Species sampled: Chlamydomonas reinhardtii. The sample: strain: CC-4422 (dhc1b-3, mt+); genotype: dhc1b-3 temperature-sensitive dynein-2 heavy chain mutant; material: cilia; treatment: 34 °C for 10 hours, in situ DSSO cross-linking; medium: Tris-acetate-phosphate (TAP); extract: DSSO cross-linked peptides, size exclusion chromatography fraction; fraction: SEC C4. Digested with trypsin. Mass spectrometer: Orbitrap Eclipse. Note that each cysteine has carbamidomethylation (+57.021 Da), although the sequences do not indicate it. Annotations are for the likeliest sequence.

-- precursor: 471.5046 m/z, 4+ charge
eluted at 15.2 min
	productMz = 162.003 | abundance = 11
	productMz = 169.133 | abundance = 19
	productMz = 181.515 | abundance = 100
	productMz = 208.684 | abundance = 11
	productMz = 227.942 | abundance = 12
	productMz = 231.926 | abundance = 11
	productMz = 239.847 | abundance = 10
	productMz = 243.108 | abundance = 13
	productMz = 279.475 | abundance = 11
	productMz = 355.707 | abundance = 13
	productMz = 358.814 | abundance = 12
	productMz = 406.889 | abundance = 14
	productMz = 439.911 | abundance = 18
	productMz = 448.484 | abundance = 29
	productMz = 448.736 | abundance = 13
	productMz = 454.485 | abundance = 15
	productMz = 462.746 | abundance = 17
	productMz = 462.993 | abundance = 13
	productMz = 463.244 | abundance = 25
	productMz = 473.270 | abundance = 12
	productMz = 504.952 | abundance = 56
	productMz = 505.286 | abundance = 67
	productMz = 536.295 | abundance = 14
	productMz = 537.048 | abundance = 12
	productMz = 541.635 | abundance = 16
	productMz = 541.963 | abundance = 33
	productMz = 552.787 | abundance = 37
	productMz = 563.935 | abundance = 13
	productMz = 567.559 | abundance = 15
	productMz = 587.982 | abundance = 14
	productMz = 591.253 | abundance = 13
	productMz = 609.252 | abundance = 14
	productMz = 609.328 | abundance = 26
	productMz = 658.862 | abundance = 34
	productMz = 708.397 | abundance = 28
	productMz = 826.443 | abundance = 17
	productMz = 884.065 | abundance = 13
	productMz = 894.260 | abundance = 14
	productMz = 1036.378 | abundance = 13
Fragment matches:
243.108,b2
355.707,y6++
504.952,y13+++
505.286,y13+++ iso1
552.787,y9++
609.328,y10++
658.862,y11++
708.397,y12++
Top candidate: NQQPVVIHQENRPAPR, fairly confident
Molecular formula: C80H131N29O24 | Theoretical neutral mass: 1881.9922 Da | Error: -1.5 ppm | Cleavages seen: 7 of 15 | Organism: Chlamydomonas reinhardtii | Observed mass: 1881.989 Da